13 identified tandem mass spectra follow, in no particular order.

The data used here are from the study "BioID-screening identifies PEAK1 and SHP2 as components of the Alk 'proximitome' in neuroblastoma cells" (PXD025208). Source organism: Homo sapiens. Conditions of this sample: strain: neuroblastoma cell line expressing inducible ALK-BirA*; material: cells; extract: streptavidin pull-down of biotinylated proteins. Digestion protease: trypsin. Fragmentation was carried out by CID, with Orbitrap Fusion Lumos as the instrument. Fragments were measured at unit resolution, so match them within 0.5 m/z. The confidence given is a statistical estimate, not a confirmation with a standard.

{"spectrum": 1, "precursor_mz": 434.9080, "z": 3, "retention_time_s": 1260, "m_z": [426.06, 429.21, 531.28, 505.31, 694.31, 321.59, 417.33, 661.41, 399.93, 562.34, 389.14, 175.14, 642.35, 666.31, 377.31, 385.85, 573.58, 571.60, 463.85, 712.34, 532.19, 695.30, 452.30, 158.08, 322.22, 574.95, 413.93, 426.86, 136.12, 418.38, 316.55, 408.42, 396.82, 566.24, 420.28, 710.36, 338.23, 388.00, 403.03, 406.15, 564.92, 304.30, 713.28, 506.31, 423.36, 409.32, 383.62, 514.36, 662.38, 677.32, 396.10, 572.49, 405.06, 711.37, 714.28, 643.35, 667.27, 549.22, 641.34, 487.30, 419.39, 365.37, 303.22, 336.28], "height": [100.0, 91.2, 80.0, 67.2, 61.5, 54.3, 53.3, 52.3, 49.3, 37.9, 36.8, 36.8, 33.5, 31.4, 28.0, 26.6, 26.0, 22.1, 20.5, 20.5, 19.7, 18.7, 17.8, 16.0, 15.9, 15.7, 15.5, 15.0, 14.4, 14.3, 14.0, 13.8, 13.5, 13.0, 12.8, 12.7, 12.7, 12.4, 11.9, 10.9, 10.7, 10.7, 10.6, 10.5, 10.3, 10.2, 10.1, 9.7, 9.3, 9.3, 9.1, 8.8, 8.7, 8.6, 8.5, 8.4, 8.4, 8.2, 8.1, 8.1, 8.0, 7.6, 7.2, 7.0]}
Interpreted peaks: y1-NH3 at 158.08, y1 at 175.14, y5 2+ at 321.59, y3 at 377.31, b4 2+ at 399.93, precursor-H2O 3+ at 429.21, b5 2+ at 463.85, y4 at 505.31, y4 isotope at 506.31, b6 2+ at 514.36, b2 at 562.34, b7 2+ at 564.92, y5 at 642.35, b3 at 661.41, b3 isotope at 662.38
Best hit: (tmtpro)-EQVHQTTR
Probability: 0.99
Formula: C48[13C]7H92N16[15N]2O18 | Precursor mass error: +0.7 ppm | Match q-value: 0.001 | Source protein: Keratin, type I cytoskeletal 17 (KRT17, Q04695) | Protein positions: 425-432 | Organism: Homo sapiens

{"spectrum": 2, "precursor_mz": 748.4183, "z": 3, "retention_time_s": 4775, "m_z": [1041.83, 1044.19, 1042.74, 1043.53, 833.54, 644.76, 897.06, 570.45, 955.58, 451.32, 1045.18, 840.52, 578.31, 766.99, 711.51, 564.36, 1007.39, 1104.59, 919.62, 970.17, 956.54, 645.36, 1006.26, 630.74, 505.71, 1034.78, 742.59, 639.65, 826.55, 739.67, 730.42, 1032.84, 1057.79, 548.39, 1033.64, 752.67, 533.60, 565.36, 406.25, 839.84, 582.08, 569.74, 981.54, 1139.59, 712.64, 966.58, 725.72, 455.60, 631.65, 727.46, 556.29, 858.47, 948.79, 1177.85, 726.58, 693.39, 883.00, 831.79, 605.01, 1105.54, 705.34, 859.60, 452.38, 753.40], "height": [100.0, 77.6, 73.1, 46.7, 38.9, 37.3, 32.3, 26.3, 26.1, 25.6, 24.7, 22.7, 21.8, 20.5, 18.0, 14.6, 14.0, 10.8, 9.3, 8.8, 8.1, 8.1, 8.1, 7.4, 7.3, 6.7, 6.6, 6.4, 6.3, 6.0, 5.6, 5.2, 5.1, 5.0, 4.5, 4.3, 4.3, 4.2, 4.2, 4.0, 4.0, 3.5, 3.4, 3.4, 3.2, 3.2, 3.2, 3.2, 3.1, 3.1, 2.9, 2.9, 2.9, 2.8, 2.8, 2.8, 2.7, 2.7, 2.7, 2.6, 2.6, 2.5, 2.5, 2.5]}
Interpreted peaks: b1 at 406.25, y1 at 451.32, y1 isotope at 452.38, y2 at 564.36, y2 isotope at 565.36, b5 2+ at 570.45, b3 at 578.31, b6 2+ at 644.76, y3 at 711.51, y3 isotope at 712.64, b8 2+ at 766.99, y8 2+ at 833.54, b9 2+ or y4-H2O at 840.52, y4 at 858.47, b10 2+ at 897.06, y10 2+ at 919.62, y5 at 955.58, y5 isotope at 956.54, y6 at 1104.59, y6 isotope at 1105.54, b5 at 1139.59
Best hit: (tmtpro)-TGDK(tmtpro)EC(mmts)PFFIK(tmtpro)
Probability: 0.99
Formula: C84[13C]21H166N16[15N]6O26S2 | Precursor mass error: +0.8 ppm | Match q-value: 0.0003 | Source protein: Retinitis pigmentosa 9 protein (RP9, Q8TA86) | Protein positions: 115-125 | Organism: Homo sapiens

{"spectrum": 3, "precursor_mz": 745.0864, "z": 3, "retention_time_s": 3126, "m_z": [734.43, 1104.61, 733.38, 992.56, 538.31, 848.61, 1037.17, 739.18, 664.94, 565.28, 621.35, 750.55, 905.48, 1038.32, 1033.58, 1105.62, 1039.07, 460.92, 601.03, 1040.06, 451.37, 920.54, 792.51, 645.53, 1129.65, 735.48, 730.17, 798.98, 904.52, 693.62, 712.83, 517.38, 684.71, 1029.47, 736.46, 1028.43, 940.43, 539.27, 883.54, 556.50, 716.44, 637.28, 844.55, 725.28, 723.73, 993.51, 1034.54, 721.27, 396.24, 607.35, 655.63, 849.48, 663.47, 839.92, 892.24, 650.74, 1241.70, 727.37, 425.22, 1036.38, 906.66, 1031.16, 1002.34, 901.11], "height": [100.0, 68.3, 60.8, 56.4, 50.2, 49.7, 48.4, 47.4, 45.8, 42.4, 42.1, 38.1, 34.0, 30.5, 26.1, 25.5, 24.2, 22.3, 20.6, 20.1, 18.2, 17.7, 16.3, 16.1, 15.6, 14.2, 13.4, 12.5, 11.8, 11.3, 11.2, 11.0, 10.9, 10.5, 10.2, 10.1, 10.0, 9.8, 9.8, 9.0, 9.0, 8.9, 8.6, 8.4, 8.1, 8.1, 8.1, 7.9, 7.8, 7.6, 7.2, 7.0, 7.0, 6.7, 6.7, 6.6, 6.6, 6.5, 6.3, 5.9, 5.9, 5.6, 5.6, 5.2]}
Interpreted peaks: y1 at 451.37, b7 2+ at 460.92, b8 2+ at 517.38, y2 at 538.31, y2 isotope at 539.27, y8-H2O 2+ at 556.50, y8 2+ at 565.28, y9 2+ at 601.03, b10 2+ at 621.35, y3 at 637.28, b4 at 663.47, b11 2+ at 664.94, b12 2+ at 693.62, y4-H2O at 716.44, y12 2+ at 721.27, y4 at 734.43, y4 isotope at 735.48, precursor-H2O 3+ at 739.18, b13 2+ at 750.55, b5 at 792.51, b14 2+ at 798.98, y5 or b15 2+ at 848.61, b6 at 849.48, b16 2+ at 892.24, y6 at 905.48, y6 isotope at 906.66, b7 at 920.54, y7 at 992.56, y7 isotope at 993.51, b8 at 1033.58, b8 isotope at 1034.54, b9 at 1104.61, b9 isotope at 1105.62, y8 at 1129.65, b10 at 1241.70
Best hit: (tmtpro)-GSLTEGALAHSGNPVSK(tmtpro)
Probability: 0.99
Formula: C84[13C]14H163N23[15N]4O31 | Precursor mass error: +0.6 ppm | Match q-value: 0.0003 | Source protein: LIM and calponin homology domains-containing protein 1 (LIMCH1, Q9UPQ0) | Protein positions: 897-913 | Organism: Homo sapiens

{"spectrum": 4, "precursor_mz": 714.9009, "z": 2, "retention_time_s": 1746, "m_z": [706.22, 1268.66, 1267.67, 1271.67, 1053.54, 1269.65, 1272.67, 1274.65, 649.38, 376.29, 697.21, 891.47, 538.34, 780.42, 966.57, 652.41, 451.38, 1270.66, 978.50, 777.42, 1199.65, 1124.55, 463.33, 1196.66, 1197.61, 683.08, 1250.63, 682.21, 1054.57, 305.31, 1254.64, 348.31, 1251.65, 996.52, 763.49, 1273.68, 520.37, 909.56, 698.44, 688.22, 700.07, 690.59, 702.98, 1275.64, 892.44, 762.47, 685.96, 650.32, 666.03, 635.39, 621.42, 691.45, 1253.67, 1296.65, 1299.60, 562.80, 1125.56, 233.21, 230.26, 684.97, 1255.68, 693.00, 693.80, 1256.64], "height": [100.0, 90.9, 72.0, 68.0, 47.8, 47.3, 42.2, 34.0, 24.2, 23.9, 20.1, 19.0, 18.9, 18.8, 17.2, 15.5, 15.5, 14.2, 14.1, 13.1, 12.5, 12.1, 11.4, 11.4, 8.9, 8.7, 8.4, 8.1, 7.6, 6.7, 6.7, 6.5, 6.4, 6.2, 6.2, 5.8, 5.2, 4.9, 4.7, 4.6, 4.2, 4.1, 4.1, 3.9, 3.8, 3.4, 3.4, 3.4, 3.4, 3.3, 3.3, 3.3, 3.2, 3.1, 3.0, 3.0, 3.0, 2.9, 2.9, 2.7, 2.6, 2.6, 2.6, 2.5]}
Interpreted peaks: a1 at 348.31, b1 at 376.29, y1 at 451.38, b2 at 463.33, y2 at 538.34, a4 at 621.42, y3-NH3 at 635.39, b4 at 649.38, b4 isotope at 650.32, y3 at 652.41, precursor-H2O 2+ at 706.22, y4-H2O at 762.47, y4-NH3 at 763.49, b5 at 777.42, y4 at 780.42, b6 at 891.47, y5 at 909.56, y6 at 966.57, b7 at 978.50, y7 at 1053.54, y7 isotope at 1054.57
Best hit: (tmtpro)-ASGEQNSK(tmtpro)
Probability: 0.99
Formula: C47[13C]14H103N13[15N]4O21 | Precursor mass error: +0.5 ppm | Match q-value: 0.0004 | Source protein: Isoform 3 of EH domain-binding protein 1 (EHBP1, Q8NDI1-3) | Protein positions: 867-874 | Organism: Homo sapiens

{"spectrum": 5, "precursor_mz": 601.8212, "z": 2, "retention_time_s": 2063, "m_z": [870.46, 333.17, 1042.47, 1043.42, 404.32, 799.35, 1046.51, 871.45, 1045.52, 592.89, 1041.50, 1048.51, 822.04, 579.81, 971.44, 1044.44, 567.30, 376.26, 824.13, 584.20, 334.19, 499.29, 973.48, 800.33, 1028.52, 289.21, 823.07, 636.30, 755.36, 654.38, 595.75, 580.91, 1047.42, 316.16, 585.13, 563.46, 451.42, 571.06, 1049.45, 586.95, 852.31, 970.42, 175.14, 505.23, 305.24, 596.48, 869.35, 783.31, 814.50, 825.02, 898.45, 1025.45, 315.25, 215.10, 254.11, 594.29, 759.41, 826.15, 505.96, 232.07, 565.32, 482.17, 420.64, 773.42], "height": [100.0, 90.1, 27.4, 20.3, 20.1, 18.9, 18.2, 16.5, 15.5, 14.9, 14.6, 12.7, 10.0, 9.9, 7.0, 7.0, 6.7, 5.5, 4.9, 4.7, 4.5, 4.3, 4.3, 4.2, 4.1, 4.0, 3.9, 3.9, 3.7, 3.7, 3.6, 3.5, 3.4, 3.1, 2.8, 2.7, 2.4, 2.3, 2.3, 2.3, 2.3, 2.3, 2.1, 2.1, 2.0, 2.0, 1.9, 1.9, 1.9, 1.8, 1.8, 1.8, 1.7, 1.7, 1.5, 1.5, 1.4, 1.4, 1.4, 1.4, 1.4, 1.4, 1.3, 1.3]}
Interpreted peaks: y1 at 175.14, y3-NH3 at 316.16, y3 at 333.17, a1 at 376.26, b1 at 404.32, b2 at 567.30, precursor-H2O 2+ at 592.89, b3 at 654.38, b4 at 755.36, y7 at 799.35, y7 isotope at 800.33, b5 at 870.46, b5 isotope at 871.45, b6 at 971.44, b7 at 1028.52
Best hit: (tmtpro)-VYSTDTGR
Probability: 0.99
Formula: C45[13C]7H84N12[15N]2O18 | Precursor mass error: +1.2 ppm | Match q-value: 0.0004 | Source protein: Lipopolysaccharide-responsive and beige-like anchor protein (LRBA, P50851) | Protein positions: 2622-2629 | Organism: Homo sapiens

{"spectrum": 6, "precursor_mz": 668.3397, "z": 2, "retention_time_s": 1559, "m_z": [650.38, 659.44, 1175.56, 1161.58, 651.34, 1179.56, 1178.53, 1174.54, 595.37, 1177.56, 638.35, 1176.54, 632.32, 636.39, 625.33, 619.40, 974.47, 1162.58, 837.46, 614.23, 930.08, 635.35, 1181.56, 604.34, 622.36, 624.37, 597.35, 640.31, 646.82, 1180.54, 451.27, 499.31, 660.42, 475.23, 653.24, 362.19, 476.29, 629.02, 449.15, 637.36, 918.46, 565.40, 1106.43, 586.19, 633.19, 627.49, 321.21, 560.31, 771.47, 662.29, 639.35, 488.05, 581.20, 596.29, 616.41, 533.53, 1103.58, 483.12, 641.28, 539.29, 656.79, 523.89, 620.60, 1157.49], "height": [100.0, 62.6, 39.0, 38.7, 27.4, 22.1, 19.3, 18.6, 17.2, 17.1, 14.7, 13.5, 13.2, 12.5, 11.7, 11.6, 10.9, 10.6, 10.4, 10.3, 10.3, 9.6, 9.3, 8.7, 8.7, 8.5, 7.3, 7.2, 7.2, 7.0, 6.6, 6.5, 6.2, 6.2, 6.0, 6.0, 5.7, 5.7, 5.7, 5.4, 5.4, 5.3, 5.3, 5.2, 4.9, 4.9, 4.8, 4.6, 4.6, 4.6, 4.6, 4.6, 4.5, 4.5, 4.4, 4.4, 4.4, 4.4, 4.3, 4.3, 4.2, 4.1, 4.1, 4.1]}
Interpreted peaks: b1 at 362.19, b2 at 499.31, y4 at 565.40, y5-NH3 at 619.40, y5-NH3 isotope at 620.60, y5 at 636.39, y5 isotope at 637.36, precursor-H2O 2+ at 659.44, b5 at 771.47, y7 at 837.46, b6 at 918.46, y8 at 974.47, b8 at 1161.58, b8 isotope at 1162.58
Best hit: (tmtpro)-GHSNAFQDR
Probability: 0.99
Formula: C50[13C]7H87N17[15N]2O18 | Precursor mass error: -0.3 ppm | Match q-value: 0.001 | Source protein: Elongin-A (ELOA, Q14241) | Protein positions: 213-221 | Organism: Homo sapiens

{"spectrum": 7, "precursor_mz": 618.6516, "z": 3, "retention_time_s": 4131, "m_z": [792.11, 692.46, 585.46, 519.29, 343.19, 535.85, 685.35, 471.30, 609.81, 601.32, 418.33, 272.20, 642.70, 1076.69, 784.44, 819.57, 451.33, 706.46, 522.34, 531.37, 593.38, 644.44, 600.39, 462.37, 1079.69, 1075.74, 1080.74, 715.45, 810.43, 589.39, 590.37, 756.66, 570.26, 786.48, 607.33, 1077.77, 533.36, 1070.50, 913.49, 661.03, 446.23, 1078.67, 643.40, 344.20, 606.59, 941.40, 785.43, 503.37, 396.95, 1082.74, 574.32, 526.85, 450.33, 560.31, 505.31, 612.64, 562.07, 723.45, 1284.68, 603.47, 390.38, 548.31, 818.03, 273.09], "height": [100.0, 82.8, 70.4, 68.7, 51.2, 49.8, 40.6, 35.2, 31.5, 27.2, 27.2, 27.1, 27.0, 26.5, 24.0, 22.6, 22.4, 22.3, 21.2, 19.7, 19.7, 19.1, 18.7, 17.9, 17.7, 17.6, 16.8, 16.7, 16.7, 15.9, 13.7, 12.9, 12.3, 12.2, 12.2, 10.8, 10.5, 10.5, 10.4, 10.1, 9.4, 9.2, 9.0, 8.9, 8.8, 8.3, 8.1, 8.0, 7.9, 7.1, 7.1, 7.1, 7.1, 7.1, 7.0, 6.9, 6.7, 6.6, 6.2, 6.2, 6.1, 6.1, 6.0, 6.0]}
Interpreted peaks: y2 at 272.20, y3 at 343.19, y4 at 471.30, b2-H2O at 505.31, b7-H2O 2+ at 526.85, b7 2+ at 535.85, y5 at 570.26, b8 2+ at 585.46, y11 2+ at 609.81, precursor-H2O 3+ at 612.64, b9 2+ at 642.70, y6 at 685.35, b10 2+ at 692.46, b4 at 723.45, b11 2+ at 756.66, y7 at 784.44, y7 isotope at 785.43, b12 2+ at 792.11, b5 at 810.43, y8 at 913.49, b6 at 941.40, b7 at 1070.50, b9 at 1284.68
Best hit: (tmtpro)-MSLSSMEVDVQAPR
Probability: 0.99
Formula: C71[13C]7H133N19[15N]2O26S2 | Precursor mass error: -1.0 ppm | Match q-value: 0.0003 | Source protein: Protein AHNAK2 (AHNAK2, Q8IVF2) | Organism: Homo sapiens

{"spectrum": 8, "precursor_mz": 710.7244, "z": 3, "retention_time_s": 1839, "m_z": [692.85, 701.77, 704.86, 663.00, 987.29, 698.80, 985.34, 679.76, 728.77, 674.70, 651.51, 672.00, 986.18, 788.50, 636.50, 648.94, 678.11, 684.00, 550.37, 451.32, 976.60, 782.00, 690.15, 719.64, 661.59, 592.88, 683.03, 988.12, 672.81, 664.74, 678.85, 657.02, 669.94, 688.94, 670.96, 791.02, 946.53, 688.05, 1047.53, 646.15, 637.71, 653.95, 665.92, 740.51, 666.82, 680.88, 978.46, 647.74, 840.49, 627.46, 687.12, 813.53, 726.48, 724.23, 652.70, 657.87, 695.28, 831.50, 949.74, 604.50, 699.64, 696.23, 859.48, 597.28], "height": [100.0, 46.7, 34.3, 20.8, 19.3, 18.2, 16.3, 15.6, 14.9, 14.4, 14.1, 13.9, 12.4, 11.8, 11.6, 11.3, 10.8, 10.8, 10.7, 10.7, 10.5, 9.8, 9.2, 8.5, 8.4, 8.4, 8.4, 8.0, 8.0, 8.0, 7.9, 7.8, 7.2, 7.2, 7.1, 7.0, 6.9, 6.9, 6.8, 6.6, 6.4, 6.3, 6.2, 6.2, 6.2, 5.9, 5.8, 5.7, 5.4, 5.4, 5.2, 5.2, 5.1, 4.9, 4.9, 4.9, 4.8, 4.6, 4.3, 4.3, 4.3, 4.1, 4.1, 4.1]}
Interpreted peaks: y1 at 451.32, y2 at 550.37, b10 2+ at 592.88, b11 2+ at 636.50, y10 2+ at 648.94, y3 at 651.51, y3 isotope at 652.70, b12-H2O 2+ at 663.00, b12 2+ at 672.00, y11 2+ at 692.85, precursor-H2O 3+ at 704.86, b13 2+ at 740.51, b14-H2O 2+ at 782.00, y4 at 788.50, b14 2+ at 791.02, y14 2+ at 813.53, b15 2+ at 840.49, y5 at 859.48, y6 at 946.53, b8 at 976.60, b9 at 1047.53
Best hit: (tmtpro)-AEGGQSAAAHSAHTVK(tmtpro)
Probability: 0.99
Formula: C78[13C]14H150N24[15N]4O29 | Precursor mass error: +1.8 ppm | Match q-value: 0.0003 | Source protein: Deubiquitinating protein VCPIP1 (VCPIP1, Q96JH7) | Protein positions: 855-870 | Organism: Homo sapiens

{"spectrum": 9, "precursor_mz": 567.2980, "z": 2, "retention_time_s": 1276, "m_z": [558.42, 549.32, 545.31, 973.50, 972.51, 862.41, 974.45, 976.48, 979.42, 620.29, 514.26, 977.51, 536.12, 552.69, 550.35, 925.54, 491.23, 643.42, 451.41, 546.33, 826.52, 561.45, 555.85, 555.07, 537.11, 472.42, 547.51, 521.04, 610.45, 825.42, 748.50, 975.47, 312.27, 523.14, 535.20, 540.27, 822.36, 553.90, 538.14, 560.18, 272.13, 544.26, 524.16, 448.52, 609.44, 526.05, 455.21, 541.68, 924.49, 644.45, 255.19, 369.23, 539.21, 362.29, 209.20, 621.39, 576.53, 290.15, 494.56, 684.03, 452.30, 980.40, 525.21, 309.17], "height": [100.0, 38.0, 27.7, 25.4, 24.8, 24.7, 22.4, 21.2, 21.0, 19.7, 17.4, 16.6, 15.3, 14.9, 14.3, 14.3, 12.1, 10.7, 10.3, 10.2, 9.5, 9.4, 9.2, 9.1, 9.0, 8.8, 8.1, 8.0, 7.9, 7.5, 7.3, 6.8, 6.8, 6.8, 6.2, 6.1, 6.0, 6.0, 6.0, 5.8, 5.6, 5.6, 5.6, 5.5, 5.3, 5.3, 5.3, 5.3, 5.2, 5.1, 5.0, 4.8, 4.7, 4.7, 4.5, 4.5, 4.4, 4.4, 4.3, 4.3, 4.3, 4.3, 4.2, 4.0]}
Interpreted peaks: y2-NH3 at 255.19, y2 at 272.13, b1 at 362.29, y3-NH3 at 369.23, b2 at 491.23, y4 at 514.26, precursor-H2O 2+ at 558.42, b3 at 620.29, b3 isotope at 621.39, y5 at 643.42, y5 isotope at 644.45, b4 at 748.50, b5 at 862.41
Best hit: (tmtpro)-GEEQNPR
Probability: 0.95
Formula: C40[13C]7H77N13[15N]2O17 | Precursor mass error: +1.5 ppm | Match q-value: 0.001 | Source protein: Transmembrane protein 51 (TMEM51, Q9NW97) | Protein positions: 147-153 | Organism: Homo sapiens

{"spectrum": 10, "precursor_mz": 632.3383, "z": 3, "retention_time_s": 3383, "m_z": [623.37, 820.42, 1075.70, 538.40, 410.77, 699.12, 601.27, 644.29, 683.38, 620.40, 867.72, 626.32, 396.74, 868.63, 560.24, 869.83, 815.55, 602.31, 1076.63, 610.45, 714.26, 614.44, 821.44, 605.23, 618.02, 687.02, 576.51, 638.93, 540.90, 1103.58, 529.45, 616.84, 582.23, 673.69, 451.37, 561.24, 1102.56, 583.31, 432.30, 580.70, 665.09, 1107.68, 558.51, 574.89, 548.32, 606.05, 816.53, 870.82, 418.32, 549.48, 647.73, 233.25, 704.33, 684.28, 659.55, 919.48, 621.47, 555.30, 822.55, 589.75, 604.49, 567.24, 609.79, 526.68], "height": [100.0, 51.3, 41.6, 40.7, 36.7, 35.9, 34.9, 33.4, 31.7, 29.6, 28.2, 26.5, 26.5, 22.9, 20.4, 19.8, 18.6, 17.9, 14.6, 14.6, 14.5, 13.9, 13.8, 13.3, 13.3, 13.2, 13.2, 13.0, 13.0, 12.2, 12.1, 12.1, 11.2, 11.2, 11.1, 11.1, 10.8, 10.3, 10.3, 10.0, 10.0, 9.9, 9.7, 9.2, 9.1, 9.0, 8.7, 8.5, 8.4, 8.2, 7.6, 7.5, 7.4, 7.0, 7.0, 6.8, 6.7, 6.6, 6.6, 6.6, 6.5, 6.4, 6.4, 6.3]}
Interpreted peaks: b5 2+ at 410.77, a2 at 451.37, y9 2+ at 538.40, b7 2+ at 540.90, y5 at 601.27, y5 isotope at 602.31, b3 at 626.32, b9-H2O 2+ at 638.93, b9 2+ at 647.73, b4 at 683.38, b4 isotope at 684.28, y6 at 714.26, y7 at 815.55, y7 isotope at 816.53, b5 at 820.42, b5 isotope at 821.44, y9 at 1075.70, y9 isotope at 1076.63
Best hit: (tmtpro)-SSFGHPYTIPESLR
Probability: 0.90
Formula: C80[13C]7H132N20[15N]2O25 | Precursor mass error: +1.1 ppm | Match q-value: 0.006 | Source protein: Tetratricopeptide repeat protein 28 (TTC28, Q96AY4) | Protein positions: 1571-1584 | Organism: Homo sapiens

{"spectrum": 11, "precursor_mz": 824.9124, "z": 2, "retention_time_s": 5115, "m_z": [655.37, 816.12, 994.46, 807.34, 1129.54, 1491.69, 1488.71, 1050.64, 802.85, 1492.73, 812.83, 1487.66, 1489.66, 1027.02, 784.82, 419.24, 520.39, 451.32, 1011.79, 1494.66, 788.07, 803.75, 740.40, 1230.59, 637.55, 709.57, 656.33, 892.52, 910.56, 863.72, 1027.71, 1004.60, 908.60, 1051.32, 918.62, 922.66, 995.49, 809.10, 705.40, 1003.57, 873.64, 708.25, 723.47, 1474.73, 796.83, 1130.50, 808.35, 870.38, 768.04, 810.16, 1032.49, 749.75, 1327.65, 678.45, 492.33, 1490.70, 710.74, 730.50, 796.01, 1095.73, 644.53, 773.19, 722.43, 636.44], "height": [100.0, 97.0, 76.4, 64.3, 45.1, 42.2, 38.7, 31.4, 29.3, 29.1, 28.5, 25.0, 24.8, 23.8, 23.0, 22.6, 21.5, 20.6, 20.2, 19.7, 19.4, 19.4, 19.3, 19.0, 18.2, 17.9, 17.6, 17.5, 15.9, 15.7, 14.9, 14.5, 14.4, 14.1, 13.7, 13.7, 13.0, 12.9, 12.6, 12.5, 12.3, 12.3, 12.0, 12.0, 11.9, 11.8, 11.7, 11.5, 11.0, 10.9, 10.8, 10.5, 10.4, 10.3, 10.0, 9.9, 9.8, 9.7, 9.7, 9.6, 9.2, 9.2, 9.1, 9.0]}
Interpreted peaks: b1 at 419.24, a2 at 492.33, b2 at 520.39, y5 at 655.37, y5 isotope at 656.33, b4 at 730.50, precursor-H2O 2+ at 816.12, b6 at 994.46, b6 isotope at 995.49, y8 at 1032.49, y9 at 1129.54, y9 isotope at 1130.50, y10 at 1230.59, b9 at 1327.65, b10 at 1474.73
Best hit: (tmtpro)-NTPLC(mmts)DSFVFR
Probability: 0.99
Formula: C67[13C]7H114N16[15N]2O20S2 | Precursor mass error: +1.7 ppm | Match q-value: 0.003 | Source protein: Fatty acid CoA ligase Acsl3 (ACSL3, O95573) | Protein positions: 425-435 | Organism: Homo sapiens

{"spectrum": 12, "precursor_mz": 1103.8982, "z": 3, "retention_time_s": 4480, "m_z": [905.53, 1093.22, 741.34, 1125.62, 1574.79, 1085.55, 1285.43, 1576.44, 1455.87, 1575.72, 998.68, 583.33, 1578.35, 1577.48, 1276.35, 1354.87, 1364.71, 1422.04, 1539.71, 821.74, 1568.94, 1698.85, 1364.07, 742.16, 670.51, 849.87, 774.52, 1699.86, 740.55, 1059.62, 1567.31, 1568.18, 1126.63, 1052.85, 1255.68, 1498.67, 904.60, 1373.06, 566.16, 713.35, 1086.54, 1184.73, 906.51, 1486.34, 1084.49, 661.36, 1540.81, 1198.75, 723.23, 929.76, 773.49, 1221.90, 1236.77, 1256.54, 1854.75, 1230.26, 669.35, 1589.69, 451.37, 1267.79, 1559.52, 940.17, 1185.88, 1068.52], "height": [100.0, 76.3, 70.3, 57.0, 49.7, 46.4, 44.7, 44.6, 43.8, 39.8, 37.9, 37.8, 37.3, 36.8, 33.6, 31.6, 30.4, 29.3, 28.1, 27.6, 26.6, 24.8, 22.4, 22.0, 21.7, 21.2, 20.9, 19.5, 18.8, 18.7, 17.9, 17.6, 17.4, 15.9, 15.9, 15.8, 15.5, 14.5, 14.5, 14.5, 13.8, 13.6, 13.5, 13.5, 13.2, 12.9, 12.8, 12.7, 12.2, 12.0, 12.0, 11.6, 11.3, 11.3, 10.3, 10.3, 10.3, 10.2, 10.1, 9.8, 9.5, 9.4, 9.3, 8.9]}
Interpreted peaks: b2 at 583.33, b3 at 670.51, b4 at 741.34, b4 isotope at 742.16, y10 2+ at 821.74, y5 at 998.68, y17 2+ at 1093.22, b8 at 1125.62, b8 isotope at 1126.63, y6 at 1184.73, y6 isotope at 1185.88, y20 2+ at 1236.77, y7 at 1255.68, y7 isotope at 1256.54, y21-H2O 2+ at 1276.35, y21 2+ at 1285.43, y8 at 1354.87, b21 2+ at 1373.06, y24 2+ at 1422.04, y9 at 1455.87, b13 at 1498.67, b24-H2O 2+ at 1559.52, y11 at 1698.85, y11 isotope at 1699.86
Best hit: (tmtpro)-YDSAPATDGSGTALGWTVAWK(tmtpro)NNYR
Probability: 0.99
Formula: C136[13C]14H223N35[15N]4O45 | Precursor mass error: +0.5 ppm | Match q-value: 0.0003 | Source protein: Streptavidin (P22629) | Protein positions: 84-108 | Organism: Streptomyces avidinii

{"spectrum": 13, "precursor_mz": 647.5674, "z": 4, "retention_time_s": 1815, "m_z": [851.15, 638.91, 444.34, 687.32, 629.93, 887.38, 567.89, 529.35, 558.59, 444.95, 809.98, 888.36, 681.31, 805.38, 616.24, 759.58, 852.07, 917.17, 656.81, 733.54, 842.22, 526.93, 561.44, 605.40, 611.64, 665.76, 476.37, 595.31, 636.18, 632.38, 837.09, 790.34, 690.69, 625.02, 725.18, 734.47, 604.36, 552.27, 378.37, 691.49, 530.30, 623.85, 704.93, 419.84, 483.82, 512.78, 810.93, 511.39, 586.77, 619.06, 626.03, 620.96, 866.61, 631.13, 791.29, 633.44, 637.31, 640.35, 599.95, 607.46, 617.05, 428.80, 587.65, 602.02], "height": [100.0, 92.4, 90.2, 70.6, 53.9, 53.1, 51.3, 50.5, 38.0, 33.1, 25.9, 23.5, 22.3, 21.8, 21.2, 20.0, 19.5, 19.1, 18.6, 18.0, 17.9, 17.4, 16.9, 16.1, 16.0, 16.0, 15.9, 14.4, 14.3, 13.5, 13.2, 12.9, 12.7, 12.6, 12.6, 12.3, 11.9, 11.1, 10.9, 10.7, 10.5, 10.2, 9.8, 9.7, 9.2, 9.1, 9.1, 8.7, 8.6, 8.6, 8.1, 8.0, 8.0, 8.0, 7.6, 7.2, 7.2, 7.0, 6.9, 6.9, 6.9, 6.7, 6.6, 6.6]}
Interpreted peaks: b4 2+ at 378.37, b5 2+ at 428.80, y9 2+ at 444.34, y4 at 476.37, b2-H2O at 511.39, b2 at 529.35, b2 isotope at 530.30, y11 2+ at 561.44, b13 3+ at 567.89, y5 at 605.40, y13 2+ at 640.35, y20 3+ at 687.32, b10 2+ or y14 2+ at 690.69, y15 2+ at 759.58, y8 at 790.34, y8 isotope at 791.29, y16 2+ at 809.98, b13 2+ at 851.15, y17 2+ at 866.61, y9 at 887.38, y9 isotope at 888.36, y18 2+ at 917.17
Best hit: (tmtpro)-SHPETLTHTASPHPGGAEEGDR
Probability: 0.99
Formula: C102[13C]7H168N32[15N]2O39 | Precursor mass error: +0.8 ppm | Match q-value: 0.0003 | Source protein: Ankyrin repeat and SAM domain-containing protein 1A (ANKS1A, Q92625) | Protein positions: 579-600 | Organism: Homo sapiens